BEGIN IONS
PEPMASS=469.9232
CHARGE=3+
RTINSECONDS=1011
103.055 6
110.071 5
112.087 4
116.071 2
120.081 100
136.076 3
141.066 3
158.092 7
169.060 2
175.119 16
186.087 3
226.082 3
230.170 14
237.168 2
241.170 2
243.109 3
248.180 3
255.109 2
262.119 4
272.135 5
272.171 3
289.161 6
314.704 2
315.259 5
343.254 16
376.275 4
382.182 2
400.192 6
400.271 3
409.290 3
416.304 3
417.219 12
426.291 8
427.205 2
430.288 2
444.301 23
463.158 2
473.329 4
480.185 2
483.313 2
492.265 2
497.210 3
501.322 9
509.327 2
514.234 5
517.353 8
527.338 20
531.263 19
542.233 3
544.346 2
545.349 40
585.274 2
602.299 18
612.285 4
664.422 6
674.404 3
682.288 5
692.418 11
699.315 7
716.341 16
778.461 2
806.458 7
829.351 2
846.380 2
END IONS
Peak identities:
175.119: y1
289.161: y2
417.219: y3
531.263: y4
602.299: y5
716.341: y6
343.254: b1
444.301: b2
545.349: b3
692.418: b4
806.458: b5
158.092: y1-NH3
272.135: y2-NH3
400.192: y3-NH3
514.234: y4-NH3
585.274: y5-NH3
699.315: y6-NH3
846.380: y7-NH3
426.291: b2-H2O
527.338: b3-H2O
674.404: b4-H2O
315.259: a1
416.304: a2
517.353: a3
664.422: a4
778.461: a5
186.087: int(NA)
243.109: int(NQ)
262.119: int(FN)
112.087: imm R-NH3
120.081: imm F
230.170: cleaved tag
Possible identities:
- [TMT6plex]-LTTFNANQNR - confident
Modifications: a TMT 6/10/11-plex tag on the N-terminus; Formula: C57[13C]4H99N18[15N]O19; Precursor mass error: +0.6 ppm; Share of listed intensity explained: 81%; Order taken from the database: none

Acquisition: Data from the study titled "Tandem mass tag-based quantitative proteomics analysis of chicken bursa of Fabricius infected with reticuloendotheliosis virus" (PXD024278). The sample was obtained from Gallus gallus. Experimental condition: strain: specific-pathogen-free chicken; material: bursa of Fabricius; fraction: 8. Cleaved with trypsin. Fragmentation was carried out by HCD, with Q Exactive Plus as the instrument.